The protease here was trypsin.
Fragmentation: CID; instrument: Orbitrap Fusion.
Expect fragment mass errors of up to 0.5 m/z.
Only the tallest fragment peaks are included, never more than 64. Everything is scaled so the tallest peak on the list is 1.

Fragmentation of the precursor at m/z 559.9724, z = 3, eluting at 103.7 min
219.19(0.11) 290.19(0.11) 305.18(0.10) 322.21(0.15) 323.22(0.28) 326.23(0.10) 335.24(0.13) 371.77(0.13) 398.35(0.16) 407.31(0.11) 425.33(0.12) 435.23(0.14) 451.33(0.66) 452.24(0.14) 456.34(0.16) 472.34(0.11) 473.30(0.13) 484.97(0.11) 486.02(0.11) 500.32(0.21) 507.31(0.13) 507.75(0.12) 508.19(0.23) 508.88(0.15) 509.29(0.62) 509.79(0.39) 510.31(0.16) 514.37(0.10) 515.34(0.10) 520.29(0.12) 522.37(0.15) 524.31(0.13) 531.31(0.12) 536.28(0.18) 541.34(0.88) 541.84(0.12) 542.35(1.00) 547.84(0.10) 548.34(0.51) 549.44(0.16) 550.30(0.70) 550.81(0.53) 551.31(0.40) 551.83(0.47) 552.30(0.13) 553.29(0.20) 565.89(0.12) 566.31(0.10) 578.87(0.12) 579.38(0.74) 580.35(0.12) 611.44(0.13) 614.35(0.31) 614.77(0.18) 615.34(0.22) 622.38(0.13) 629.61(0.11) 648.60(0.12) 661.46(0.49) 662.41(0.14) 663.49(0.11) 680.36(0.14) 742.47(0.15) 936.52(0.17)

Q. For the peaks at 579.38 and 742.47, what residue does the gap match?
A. The gap comes to 163.09. The residue that fits is tyrosine (Y), residue mass 163.06.

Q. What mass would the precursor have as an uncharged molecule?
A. The neutral mass is 1676.895 Da, from (m/z − 1.00728) × 3.

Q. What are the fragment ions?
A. 451.33 is y1 +K(itraq8), 522.37 is y2 +A, 579.38 is y3 +G, 742.47 is y4 +Y, 371.77 is y4++, 509.29 is y7++ +GM(ox)A, 565.89 is y8++ +L, 622.38 is y9++ +I, 322.21 is b3 +YSA, 435.23 is b4 +L, 548.34 is b5 +I, 661.46 is b6 +L, 936.52 is b9 +GM(ox)A, 550.30 is b10++ +Y, 578.87 is b11++ +G, 614.35 is b12++ +A, 541.34 is b10-H2O++, 520.29 is a5, 407.31 is y5++ or a4, 452.24 is y1 13C, 549.44 is b5 13C, 580.35 is y3 13C, 662.41 is b6 13C

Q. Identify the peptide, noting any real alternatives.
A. YSALILGM(ox)AYGAK(itraq8)
Match probability: 99%

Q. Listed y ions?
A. y1, y2, y3, y4, y7, y8 and y9.